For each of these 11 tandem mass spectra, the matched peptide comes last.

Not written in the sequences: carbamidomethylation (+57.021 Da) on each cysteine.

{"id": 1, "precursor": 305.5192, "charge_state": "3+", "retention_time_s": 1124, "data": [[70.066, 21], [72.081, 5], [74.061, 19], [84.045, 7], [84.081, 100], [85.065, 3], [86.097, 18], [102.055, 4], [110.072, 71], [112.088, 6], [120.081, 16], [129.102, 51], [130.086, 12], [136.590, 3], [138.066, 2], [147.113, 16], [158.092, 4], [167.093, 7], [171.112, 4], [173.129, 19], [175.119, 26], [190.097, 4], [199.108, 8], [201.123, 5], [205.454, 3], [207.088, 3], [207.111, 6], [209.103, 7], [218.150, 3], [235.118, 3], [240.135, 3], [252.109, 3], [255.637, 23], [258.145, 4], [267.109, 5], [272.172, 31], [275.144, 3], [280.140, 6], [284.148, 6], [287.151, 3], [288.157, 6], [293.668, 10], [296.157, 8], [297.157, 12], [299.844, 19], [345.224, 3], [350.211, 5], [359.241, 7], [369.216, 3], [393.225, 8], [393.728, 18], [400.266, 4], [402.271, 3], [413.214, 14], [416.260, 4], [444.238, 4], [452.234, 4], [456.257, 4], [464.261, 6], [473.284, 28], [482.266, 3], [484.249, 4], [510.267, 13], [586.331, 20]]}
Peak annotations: 70.066 -> immonium P; 84.045 -> immonium E-H2O; 84.081 -> immonium K-NH3; 86.097 -> immonium L/I; 102.055 -> immonium E; 112.088 -> immonium R-NH3; 136.590 -> y2²⁺; 158.092 -> y1-NH3; 175.119 -> y1; 199.108 -> b2-NH3; 258.145 -> b5²⁺; 272.172 -> y2; 293.668 -> y5²⁺; 299.844 -> parent-NH3³⁺; 350.211 -> y6²⁺; 369.216 -> b4-NH3; 393.728 -> y7²⁺; 400.266 -> y3; 586.331 -> y5
First choice: KSLGEKPR [very strong, 99%]
Elemental formula: C39H71N13O12; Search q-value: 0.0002

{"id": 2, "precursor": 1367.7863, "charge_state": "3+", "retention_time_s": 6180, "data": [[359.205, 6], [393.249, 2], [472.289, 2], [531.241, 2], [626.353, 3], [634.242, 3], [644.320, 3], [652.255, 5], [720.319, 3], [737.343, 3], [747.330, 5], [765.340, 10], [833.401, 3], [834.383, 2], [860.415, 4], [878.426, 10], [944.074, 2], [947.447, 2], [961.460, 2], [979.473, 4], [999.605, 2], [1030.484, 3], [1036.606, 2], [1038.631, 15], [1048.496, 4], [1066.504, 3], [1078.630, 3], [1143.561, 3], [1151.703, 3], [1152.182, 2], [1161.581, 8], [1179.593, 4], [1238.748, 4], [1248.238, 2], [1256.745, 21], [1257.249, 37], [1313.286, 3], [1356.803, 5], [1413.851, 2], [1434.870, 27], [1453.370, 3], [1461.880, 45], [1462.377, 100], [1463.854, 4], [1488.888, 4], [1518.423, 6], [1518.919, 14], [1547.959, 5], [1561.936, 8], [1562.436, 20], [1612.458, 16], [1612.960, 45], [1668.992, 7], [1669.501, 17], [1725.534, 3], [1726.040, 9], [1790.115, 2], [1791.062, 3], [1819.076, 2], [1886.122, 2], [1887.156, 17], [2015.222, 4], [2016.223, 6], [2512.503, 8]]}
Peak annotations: 359.205 -> y3; 472.289 -> y4; 626.353 -> int PLSTVQ; 634.242 -> b7-H2O; 652.255 -> b7; 737.343 -> a8; 747.330 -> b8-H2O; 765.340 -> b8; 860.415 -> b9-H2O; 878.426 -> b9; 944.074 -> y18²⁺; 961.460 -> b10-H2O; 979.473 -> b10; 999.605 -> y19-NH3²⁺; 1038.631 -> y10; 1048.496 -> b11-H2O; 1066.504 -> b11; 1151.703 -> y11; 1161.581 -> b12-H2O; 1179.593 -> b12; 1238.748 -> y12; 1248.238 -> y24-NH3²⁺; 1256.745 -> y24²⁺; 1257.249 -> y24²⁺ 13C; 1313.286 -> y25²⁺; 1356.803 -> y26²⁺; 1434.870 -> y14; 1453.370 -> y28-NH3²⁺; 1461.880 -> y28²⁺; 1462.377 -> y28²⁺ 13C; 1518.423 -> y29²⁺; 1518.919 -> y29²⁺ 13C; 1547.959 -> y15; 1561.936 -> y30²⁺; 1562.436 -> y30²⁺ 13C; 1612.458 -> y31²⁺; 1612.960 -> y31²⁺ 13C; 1668.992 -> y32²⁺; 1669.501 -> y32²⁺ 13C; 1725.534 -> y33²⁺; 1726.040 -> y33²⁺ 13C; 1790.115 -> y17; 1887.156 -> y18; 2015.222 -> y19; 2016.223 -> y19 13C; 2512.503 -> y24
First choice: AYGSSGELITSLPISIPLSTVQPNKLPVSIPLASVVLPSR [strong, 90%]
Elemental formula: C187H314N46O56; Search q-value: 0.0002

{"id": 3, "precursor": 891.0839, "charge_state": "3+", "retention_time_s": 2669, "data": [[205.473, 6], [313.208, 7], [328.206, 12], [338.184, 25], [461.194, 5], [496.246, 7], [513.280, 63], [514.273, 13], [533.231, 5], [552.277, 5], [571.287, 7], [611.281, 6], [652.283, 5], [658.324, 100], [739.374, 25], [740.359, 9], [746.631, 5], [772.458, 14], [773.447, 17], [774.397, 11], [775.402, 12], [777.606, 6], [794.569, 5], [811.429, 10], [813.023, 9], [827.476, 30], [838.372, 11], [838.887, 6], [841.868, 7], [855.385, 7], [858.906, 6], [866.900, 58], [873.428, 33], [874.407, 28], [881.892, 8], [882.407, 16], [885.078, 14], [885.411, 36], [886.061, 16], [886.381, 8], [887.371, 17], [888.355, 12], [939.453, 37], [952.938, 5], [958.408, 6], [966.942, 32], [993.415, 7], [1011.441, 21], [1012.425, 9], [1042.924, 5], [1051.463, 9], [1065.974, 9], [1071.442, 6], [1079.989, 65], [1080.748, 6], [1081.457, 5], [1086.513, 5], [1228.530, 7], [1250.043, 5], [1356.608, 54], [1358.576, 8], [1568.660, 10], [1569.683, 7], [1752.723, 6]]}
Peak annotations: 313.208 -> b2; 496.246 -> y5-NH3; 513.280 -> y5; 552.277 -> b10²⁺; 571.287 -> b4; 611.281 -> b5-NH3; 658.324 -> b12²⁺; 739.374 -> y7; 866.900 -> b17²⁺; 885.078 -> parent-H2O³⁺; 885.411 -> parent-NH3³⁺; 939.453 -> y9; 958.408 -> b19-NH3²⁺; 966.942 -> b19²⁺; 1079.989 -> b21²⁺; 1086.513 -> b10-NH3; 1228.530 -> y12; 1356.608 -> y14; 1568.660 -> y16
First choice: RREEGPPPPSPDGASSDAEPEPPSGR [strong, 90%]
Elemental formula: C110H171N35O43; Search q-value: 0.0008

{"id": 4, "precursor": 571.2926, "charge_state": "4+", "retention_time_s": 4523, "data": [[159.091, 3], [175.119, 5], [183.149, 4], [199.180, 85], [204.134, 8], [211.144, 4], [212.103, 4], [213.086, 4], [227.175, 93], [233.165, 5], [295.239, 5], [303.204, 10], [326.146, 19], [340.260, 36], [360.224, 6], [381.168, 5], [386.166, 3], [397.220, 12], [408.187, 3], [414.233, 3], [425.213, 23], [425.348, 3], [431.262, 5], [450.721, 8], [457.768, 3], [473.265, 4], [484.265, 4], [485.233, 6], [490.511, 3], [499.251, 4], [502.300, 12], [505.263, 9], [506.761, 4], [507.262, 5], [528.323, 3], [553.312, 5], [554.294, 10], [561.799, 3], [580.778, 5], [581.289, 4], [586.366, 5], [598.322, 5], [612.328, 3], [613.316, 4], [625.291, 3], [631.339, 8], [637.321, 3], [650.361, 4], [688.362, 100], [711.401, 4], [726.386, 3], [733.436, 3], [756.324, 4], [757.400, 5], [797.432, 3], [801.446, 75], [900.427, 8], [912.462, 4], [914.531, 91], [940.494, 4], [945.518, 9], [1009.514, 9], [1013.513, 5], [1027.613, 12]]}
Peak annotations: 175.119 -> y1; 425.213 -> b11³⁺; 505.263 -> y8²⁺; 561.799 -> y9²⁺; 580.778 -> b10²⁺; 586.366 -> y5-CH4SO; 637.321 -> b11²⁺; 650.361 -> y5; 733.436 -> y6-CH4SO; 797.432 -> y6; 912.462 -> y7; 945.518 -> y8-CH4SO; 1009.514 -> y8; 1013.513 -> b9-H2O
First choice: [+42.0106]-AFPHRPDAPELPDFSM[+15.9949]LKR [strong, 90%]
Elemental formula: C103H156N28O29S; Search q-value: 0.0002

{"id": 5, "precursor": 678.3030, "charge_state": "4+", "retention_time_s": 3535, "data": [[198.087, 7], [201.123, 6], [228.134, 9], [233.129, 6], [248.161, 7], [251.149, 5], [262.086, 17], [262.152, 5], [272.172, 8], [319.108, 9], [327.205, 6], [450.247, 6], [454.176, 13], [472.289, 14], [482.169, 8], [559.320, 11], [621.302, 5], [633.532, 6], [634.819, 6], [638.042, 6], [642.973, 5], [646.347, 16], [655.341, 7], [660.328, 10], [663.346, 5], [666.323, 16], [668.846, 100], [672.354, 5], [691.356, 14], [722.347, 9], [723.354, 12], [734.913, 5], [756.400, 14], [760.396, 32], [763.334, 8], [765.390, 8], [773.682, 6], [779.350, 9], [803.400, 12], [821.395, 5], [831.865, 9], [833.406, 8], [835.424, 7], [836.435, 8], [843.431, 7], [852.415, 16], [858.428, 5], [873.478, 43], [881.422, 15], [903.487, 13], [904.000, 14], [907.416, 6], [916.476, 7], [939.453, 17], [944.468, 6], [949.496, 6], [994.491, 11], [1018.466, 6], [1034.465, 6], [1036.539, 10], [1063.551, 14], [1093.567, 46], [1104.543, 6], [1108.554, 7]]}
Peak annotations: 233.129 -> a2; 450.247 -> y3; 666.323 -> y5; 763.334 -> y13²⁺; 765.390 -> y6; 779.350 -> y20³⁺; 831.865 -> y14²⁺; 852.415 -> y7; 939.453 -> y8
First choice: YPNGPDYQLHNYGDHSSVSEQFR [strong, 90%]
Elemental formula: C119H164N34O40; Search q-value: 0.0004

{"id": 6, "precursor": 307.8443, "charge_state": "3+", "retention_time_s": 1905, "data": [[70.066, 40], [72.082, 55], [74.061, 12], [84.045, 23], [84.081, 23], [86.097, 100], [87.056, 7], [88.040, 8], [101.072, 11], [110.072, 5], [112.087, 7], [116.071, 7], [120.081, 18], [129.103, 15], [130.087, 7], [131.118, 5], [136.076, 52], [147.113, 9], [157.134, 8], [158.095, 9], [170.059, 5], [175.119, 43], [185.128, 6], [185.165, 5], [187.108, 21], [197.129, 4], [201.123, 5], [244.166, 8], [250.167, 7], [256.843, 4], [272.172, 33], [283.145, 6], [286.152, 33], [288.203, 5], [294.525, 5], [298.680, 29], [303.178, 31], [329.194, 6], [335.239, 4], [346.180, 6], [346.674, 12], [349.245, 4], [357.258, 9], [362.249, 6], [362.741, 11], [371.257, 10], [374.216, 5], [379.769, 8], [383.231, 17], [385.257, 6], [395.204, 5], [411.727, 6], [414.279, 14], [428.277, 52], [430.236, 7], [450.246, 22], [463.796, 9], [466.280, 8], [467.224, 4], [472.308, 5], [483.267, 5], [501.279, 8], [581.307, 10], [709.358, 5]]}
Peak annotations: 72.082 -> immonium V; 74.061 -> y1²⁺; 84.045 -> immonium Q-NH3; 84.081 -> immonium K-NH3; 86.097 -> immonium L/I; 88.040 -> immonium D; 101.072 -> immonium Q; 112.087 -> immonium R-NH3; 129.103 -> y1-H2O; 130.087 -> y1-NH3; 136.076 -> immonium Y; 147.113 -> y1; 185.165 -> a2; 346.180 -> y5-H2O²⁺; 346.674 -> y5-NH3²⁺; 411.727 -> y6²⁺; 466.280 -> y3; 581.307 -> y4; 709.358 -> y5
First choice: VLQDYRK [strong, 90%]
Elemental formula: C41H68N12O12; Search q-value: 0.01

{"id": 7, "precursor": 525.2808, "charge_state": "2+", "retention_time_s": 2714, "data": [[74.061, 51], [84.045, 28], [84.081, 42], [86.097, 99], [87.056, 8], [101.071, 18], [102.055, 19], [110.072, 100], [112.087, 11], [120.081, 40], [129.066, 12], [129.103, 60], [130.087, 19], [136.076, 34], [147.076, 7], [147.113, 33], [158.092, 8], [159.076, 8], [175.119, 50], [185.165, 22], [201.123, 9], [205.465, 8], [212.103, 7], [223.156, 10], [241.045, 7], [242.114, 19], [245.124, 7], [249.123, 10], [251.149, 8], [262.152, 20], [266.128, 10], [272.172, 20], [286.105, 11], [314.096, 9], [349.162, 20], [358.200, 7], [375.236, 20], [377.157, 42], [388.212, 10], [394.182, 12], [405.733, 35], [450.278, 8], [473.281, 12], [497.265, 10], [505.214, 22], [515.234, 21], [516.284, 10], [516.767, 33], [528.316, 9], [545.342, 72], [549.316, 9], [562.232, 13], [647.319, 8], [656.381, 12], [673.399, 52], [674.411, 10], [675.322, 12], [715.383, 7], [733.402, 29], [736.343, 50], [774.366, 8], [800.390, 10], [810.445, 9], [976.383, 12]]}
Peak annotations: 84.045 -> a1; 86.097 -> immonium L/I; 101.071 -> immonium Q; 110.072 -> immonium H; 112.087 -> immonium R-NH3; 158.092 -> y1-NH3; 175.119 -> y1; 201.123 -> int LS; 212.103 -> a2; 245.124 -> y2-NH3; 262.152 -> y2; 349.162 -> a3; 375.236 -> y3; 377.157 -> b3; 394.182 -> int QHQ; 405.733 -> y7²⁺; 505.214 -> b4; 516.767 -> parent-NH3²⁺; 528.316 -> y5-NH3; 545.342 -> y5; 562.232 -> b5; 673.399 -> y6; 675.322 -> b6
First choice: [-17.0265]-QQHQGILSR [very strong, 99%]
Elemental formula: C44H72N16O14; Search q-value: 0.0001

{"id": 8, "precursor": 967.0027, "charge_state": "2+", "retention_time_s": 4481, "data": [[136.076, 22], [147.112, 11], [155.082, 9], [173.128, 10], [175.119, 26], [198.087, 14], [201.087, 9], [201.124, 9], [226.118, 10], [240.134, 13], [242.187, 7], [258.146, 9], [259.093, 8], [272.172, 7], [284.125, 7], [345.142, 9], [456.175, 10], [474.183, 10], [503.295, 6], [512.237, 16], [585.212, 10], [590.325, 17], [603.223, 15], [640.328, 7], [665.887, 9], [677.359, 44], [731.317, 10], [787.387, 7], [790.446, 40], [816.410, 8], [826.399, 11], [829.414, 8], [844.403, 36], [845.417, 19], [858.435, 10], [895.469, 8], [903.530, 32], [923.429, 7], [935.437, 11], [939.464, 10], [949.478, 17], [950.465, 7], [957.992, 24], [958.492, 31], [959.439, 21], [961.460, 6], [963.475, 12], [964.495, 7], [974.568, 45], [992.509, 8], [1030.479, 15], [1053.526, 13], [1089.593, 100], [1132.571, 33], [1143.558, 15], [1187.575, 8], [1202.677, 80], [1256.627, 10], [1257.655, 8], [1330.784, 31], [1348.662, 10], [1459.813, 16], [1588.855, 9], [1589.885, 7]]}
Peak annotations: 173.128 -> int LS-CO; 175.119 -> y1; 198.087 -> b3-H2O; 201.087 -> int AE; 201.124 -> int LS; 240.134 -> int EK-H2O; 242.187 -> int KI; 258.146 -> int EK; 259.093 -> int EE; 345.142 -> b4; 456.175 -> b5-H2O; 474.183 -> b5; 503.295 -> y4; 585.212 -> b6-H2O; 590.325 -> y5; 603.223 -> b6; 665.887 -> y12²⁺; 677.359 -> y6; 731.317 -> b7; 790.446 -> y7; 816.410 -> a8; 826.399 -> b8-H2O; 844.403 -> b8; 903.530 -> y8; 957.992 -> parent-H2O²⁺; 958.492 -> parent-NH3²⁺; 959.439 -> b9; 974.568 -> y9; 1030.479 -> b10; 1089.593 -> y10; 1143.558 -> b11; 1202.677 -> y11; 1256.627 -> b12; 1330.784 -> y12; 1459.813 -> y13; 1588.855 -> y14
First choice: GSAEEEKIDALLSSSQIR [very strong, 99%]
Elemental formula: C80H137N23O32; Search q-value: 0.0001

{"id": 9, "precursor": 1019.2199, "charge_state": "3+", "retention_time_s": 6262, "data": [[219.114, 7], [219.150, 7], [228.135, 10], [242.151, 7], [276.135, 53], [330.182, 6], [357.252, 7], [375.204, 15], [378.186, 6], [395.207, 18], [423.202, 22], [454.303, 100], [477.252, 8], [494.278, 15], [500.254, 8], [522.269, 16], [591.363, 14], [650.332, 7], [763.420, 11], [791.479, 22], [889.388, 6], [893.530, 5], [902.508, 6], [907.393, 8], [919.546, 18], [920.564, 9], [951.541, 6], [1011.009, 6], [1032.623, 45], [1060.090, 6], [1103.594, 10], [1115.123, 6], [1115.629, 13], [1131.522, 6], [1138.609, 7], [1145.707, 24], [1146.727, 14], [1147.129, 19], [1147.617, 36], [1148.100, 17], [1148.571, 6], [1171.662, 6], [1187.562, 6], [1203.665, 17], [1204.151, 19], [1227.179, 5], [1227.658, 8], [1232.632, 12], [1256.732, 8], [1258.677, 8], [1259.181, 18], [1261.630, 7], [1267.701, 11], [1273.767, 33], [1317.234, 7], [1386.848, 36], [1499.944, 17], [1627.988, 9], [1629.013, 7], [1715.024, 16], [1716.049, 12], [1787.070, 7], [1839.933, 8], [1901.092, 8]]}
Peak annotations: 219.114 -> int FA; 228.135 -> int VQ; 242.151 -> int QL; 276.135 -> b3; 357.252 -> y3; 375.204 -> int FVQ; 395.207 -> a4; 423.202 -> b4; 454.303 -> y4; 494.278 -> a5; 522.269 -> b5; 591.363 -> y5; 650.332 -> b6; 763.420 -> b7; 791.479 -> y7; 893.530 -> y16²⁺; 902.508 -> y8-NH3; 919.546 -> y8; 1032.623 -> y9; 1060.090 -> y19²⁺; 1103.594 -> y20²⁺; 1115.123 -> y21-CH4SO²⁺; 1115.629 -> y21-CH4SO²⁺ 13C; 1138.609 -> y21-NH3²⁺; 1145.707 -> y10; 1147.129 -> y21²⁺; 1171.662 -> y22-CH4SO²⁺; 1203.665 -> y22²⁺; 1256.732 -> y11-NH3; 1258.677 -> y23-H2O²⁺; 1259.181 -> y23-NH3²⁺; 1267.701 -> y23²⁺; 1273.767 -> y11; 1317.234 -> y24²⁺; 1386.848 -> y12; 1499.944 -> y13; 1627.988 -> y14; 1715.024 -> y15; 1901.092 -> y17
First choice: GFAFVQLSSAM[+15.9949]DASQLLQILQSLHPPLK [very strong, 99%]
Elemental formula: C139H223N35O40S; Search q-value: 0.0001

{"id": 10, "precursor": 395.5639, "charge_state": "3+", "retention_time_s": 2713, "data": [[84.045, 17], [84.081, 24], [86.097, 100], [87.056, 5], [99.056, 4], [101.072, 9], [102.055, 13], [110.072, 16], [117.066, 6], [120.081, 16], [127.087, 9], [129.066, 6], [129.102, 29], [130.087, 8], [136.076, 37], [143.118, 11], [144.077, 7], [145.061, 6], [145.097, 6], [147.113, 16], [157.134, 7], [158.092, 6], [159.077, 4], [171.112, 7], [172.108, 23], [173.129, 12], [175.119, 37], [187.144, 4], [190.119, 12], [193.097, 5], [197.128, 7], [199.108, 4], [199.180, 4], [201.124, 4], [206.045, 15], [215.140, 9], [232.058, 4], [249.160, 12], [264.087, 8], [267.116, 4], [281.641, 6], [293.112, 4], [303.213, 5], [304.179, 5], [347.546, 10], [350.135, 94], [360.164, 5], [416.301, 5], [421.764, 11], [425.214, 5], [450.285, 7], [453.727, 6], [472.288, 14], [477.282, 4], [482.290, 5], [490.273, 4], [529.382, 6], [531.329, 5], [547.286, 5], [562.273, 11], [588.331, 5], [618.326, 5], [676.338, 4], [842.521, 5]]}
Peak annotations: 84.045 -> immonium Q-NH3; 84.081 -> immonium K-NH3; 86.097 -> immonium L/I; 101.072 -> immonium Q; 117.066 -> a2; 145.061 -> b2; 158.092 -> y1-NH3; 175.119 -> y1; 303.213 -> y2; 347.546 -> y10³⁺; 416.301 -> y3; 421.764 -> y8²⁺; 472.288 -> y9²⁺; 529.382 -> y4; 842.521 -> y8
First choice: GSPTGGAQLLKR [very strong, 99%]
Elemental formula: C50H89N17O16; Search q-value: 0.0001

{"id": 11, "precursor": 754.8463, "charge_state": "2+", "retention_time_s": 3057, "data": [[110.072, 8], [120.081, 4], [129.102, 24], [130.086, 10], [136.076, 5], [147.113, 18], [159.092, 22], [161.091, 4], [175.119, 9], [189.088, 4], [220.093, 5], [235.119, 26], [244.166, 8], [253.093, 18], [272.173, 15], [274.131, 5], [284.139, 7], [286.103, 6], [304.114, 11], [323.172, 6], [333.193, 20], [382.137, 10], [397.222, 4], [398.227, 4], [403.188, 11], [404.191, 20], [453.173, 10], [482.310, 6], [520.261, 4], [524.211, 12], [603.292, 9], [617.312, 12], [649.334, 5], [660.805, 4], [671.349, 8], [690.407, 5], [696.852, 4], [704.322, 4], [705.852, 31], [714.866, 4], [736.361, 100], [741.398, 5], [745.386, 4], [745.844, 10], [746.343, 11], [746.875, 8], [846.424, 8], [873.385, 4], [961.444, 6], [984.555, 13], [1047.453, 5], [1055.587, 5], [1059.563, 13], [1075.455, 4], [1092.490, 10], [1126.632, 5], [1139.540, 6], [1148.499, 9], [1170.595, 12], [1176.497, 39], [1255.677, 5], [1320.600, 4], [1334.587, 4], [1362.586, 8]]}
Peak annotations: 129.102 -> y1-H2O; 130.086 -> y1-NH3; 147.113 -> y1; 159.092 -> immonium W; 161.091 -> a2; 189.088 -> b2; 286.103 -> b3-H2O; 304.114 -> b3; 333.193 -> y2; 603.292 -> y9²⁺; 660.805 -> y10²⁺; 704.322 -> y11²⁺; 745.844 -> parent-H2O²⁺; 746.343 -> parent-H2O²⁺ 13C; 846.424 -> y6; 961.444 -> y7; 1047.453 -> b9; 1075.455 -> y8-NH3; 1092.490 -> y8; 1148.499 -> a10; 1176.497 -> b10; 1320.600 -> y10; 1334.587 -> a11; 1362.586 -> b11
First choice: TSDLMDRNNEWK [very strong, 99%]
Elemental formula: C62H97N19O23S; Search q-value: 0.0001

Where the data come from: The sample material stems from Homo sapiens. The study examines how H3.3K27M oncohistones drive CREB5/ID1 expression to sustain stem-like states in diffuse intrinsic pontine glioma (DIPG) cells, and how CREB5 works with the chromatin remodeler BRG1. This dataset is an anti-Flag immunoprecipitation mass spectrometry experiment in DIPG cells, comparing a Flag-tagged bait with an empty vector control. Experimental condition: material: cells; extract: anti-Flag immunoprecipitation. Digestion enzyme: trypsin. The peptide ions were fragmented by HCD; the mass spectrometer was Q Exactive HF.